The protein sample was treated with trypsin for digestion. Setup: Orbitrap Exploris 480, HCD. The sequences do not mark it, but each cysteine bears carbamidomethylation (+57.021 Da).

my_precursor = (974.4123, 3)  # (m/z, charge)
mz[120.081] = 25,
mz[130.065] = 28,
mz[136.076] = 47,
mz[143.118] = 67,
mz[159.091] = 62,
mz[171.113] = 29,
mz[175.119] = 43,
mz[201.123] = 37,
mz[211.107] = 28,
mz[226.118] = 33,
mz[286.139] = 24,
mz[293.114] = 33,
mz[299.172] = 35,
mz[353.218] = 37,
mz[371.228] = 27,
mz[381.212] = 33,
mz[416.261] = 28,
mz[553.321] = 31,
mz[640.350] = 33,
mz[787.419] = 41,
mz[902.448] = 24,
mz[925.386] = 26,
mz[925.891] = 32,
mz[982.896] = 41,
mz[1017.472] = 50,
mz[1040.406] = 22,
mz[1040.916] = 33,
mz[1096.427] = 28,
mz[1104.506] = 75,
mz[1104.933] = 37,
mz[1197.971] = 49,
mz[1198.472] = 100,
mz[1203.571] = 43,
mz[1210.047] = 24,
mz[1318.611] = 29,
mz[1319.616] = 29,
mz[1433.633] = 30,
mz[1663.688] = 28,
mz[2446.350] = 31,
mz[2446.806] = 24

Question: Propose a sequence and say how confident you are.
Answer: {"EVGLQWEDDWDDDDVSDDFSHQLR": 0.99}

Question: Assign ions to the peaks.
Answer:
  120.081 imm F
  143.118 int GL-CO
  159.091 imm W
  171.113 int GL
  175.119 y1
  201.123 a2
  211.107 b2-H2O
  286.139 b3
  299.172 int GLQ
  381.212 b4-H2O
  416.261 y3
  553.321 y4
  640.350 y5
  787.419 y6
  902.448 y7
  925.386 y15++
  925.891 y15++ iso1
  982.896 y16++
  1017.472 y8
  1040.406 y17++
  1040.916 y17++ iso1
  1096.427 y18-NH3++
  1104.506 y9
  1104.933 y18++
  1197.971 y19++
  1198.472 y19++ iso1
  1203.571 y10
  1318.611 y11
  1319.616 y11 iso1
  1433.633 y12
  1663.688 y14

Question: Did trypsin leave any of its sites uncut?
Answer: Missed cleavages: none.

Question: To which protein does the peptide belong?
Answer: 26S proteasome complex subunit SEM1 (DARMORV10_A02P23950.1, A0A816X1K5, Brassica napus), residues 85 to 108; number of other genes with the same peptide: 2.

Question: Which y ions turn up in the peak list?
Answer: y1, y3, y4, y5, y6, y7, y8, y9, y10, y11, y12, y14, y15, y16, y17, y18 and y19.